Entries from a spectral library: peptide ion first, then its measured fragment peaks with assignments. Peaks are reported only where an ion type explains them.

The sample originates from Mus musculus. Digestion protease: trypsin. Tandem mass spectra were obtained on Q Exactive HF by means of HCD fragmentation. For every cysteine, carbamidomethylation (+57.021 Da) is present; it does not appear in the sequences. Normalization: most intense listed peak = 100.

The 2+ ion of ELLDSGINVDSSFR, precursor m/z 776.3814
120.08 <20> [imm(F)]
175.12 <20> [y_1]
201.12 <9> [LD-CO internal]
203.07 <9> [DS internal]
215.14 <100> [a_2]
225.12 <15> [b_2-H2O]
229.12 <20> [LD internal]
242.08 <4> [DSG-H2O internal]
243.13 <60> [b_2]
258.14 <2> [SGI internal]
260.09 <3> [DSG internal]
298.14 <3> [LDS-H2O internal]
305.16 <3> [y_2-NH3]
316.15 <6> [LDS internal]
338.21 <11> [b_3-H2O]
356.22 <3> [b_3]
373.17 <8> [LDSG internal]
409.22 <6> [y_3]
453.23 <7> [b_4-H2O]
471.25 <3> [b_4]
496.25 <42> [y_4]
540.26 <2> [b_5-H2O]
597.29 <2> [b_6-H2O]
611.28 <35> [y_5]
615.29 <2> [b_6]
710.34 <21> [y_6]
807.36 <3> [y_7-NH3]
824.39 <64> [y_7]
937.47 <18> [y_8]
994.49 <44> [y_9]
1081.52 <47> [y_10]
1178.54 <3> [y_11-H2O]
1196.55 <62> [y_11]
1309.64 <22> [y_12]
P(correct): 99%

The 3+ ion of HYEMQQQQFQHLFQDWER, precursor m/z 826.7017
120.08 <75> [imm(F)]
136.08 <57> [imm(Y)]
159.09 <26> [imm(W)]
175.12 <70> [y_1]
251.15 <11> [HL internal]
257.12 <19> [QQ internal]
260.11 <10> [MQ internal]
265.12 <12> [YE-CO internal]
273.13 <96> [a_2]
293.11 <11> [YE internal]
301.13 <100> [b_2]
304.16 <15> [y_2]
412.16 <46> [b_3-H2O]
430.17 <20> [b_3]
490.24 <69> [y_3]
561.21 <23> [b_4]
565.77 <13> [y_8^2]
605.27 <21> [y_4]
689.27 <22> [b_5]
733.32 <25> [y_5]
743.31 <10> [b_11^2]
817.32 <25> [b_6]
880.39 <97> [y_6]
945.38 <17> [b_7]
993.47 <63> [y_7]
994.94 <10> [b_15^2]
1073.45 <19> [b_8]
1089.49 <14> [y_16^2]
1130.53 <67> [y_8]
1171.02 <9> [y_17^2]
1220.51 <12> [b_9]
1241.57 <10> [y_9-NH3]
1258.59 <21> [y_9]
1348.56 <17> [b_10]
1405.66 <23> [y_10]
P(correct): 99%